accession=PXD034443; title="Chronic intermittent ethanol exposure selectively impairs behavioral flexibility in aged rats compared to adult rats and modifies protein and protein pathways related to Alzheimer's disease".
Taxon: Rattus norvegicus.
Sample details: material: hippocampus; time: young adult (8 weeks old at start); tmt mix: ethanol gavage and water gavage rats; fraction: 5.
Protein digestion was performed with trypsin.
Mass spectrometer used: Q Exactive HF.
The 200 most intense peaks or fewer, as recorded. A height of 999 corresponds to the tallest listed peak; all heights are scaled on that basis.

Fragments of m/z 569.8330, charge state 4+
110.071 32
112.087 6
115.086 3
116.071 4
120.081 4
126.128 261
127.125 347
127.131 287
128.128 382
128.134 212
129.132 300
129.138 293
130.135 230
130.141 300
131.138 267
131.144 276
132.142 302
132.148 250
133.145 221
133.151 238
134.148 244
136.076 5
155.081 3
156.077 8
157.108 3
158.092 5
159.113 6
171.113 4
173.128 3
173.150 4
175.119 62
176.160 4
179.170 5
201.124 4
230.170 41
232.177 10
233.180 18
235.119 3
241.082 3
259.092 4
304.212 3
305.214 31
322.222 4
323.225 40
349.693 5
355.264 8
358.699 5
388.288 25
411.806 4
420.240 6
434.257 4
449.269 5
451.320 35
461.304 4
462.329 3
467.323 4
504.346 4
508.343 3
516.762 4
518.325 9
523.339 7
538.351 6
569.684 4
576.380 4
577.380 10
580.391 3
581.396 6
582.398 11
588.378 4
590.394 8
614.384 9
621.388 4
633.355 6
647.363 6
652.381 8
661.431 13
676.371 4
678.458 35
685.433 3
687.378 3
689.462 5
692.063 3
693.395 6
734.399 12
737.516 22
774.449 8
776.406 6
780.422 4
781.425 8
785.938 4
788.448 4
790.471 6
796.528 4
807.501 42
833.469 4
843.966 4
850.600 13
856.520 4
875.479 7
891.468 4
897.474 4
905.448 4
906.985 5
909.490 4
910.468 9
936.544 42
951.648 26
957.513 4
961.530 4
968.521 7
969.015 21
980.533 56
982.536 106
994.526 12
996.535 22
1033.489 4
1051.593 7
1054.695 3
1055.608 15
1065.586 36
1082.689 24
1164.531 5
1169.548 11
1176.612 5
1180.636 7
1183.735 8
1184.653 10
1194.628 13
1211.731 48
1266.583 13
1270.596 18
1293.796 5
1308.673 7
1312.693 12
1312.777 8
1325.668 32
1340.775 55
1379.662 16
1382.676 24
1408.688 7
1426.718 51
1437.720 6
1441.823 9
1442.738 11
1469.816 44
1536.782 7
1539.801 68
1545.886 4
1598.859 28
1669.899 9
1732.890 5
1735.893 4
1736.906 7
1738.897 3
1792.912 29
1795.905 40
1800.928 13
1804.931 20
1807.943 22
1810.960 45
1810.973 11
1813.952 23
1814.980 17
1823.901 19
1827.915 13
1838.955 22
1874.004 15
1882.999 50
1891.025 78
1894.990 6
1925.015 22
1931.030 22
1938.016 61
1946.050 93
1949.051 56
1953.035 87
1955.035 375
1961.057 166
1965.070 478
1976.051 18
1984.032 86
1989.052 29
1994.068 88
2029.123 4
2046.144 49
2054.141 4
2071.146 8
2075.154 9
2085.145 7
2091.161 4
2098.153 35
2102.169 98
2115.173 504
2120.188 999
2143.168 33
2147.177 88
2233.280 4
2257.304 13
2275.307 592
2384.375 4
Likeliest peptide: [+304.2071]-K[+304.2071]LTMEEEEAK[+304.2071]R [very likely]
Molecular formula: C80[13C]21H173N19[15N]6O30S
Monoisotopic mass: 2275.3028 Da
Mass error: +0.1 ppm
Explained intensity: 49%
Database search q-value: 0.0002
Order taken from the database: none
Peak assignments:
| m/z | ion |
|---|---|
| 112.09 | R-NH3 immonium |
| 126.13 | reporter |
| 127.13 | reporter |
| 127.13 | reporter |
| 128.13 | reporter |
| 128.13 | reporter |
| 129.13 | reporter |
| 129.14 | reporter |
| 130.14 | reporter |
| 130.14 | reporter |
| 131.14 | reporter |
| 131.14 | reporter |
| 132.14 | reporter |
| 132.15 | reporter |
| 133.15 | reporter |
| 133.15 | reporter |
| 134.15 | reporter |
| 157.11 | y1-H2O |
| 158.09 | y1-NH3 |
| 175.12 | y1 |
| 304.21 | y2++ |
| 305.21 | whole tag |
| 467.32 | b3-H2O++ |
| 590.39 | y2-NH3 |
| 661.43 | y3-NH3 |
| 678.46 | y3 |
| 737.52 | b1 |
| 790.47 | y4-NH3 |
| 807.50 | y4 |
| 850.60 | b2 |
| 936.54 | y5 |
| 951.65 | b3 |
| 1051.59 | b10++ |
| 1054.70 | a4 |
| 1065.59 | y6 |
| 1082.69 | b4 |
| 1176.61 | y7-H2O |
| 1183.74 | a5 |
| 1194.63 | y7 |
| 1211.73 | b5 |
| 1312.78 | a6 |
| 1325.67 | y8 |
| 1340.78 | b6 |
| 1426.72 | y9 |
| 1441.82 | a7 |
| 1469.82 | b7 |
| 1539.80 | y10 |
| 1598.86 | b8 |
| 1669.90 | b9 |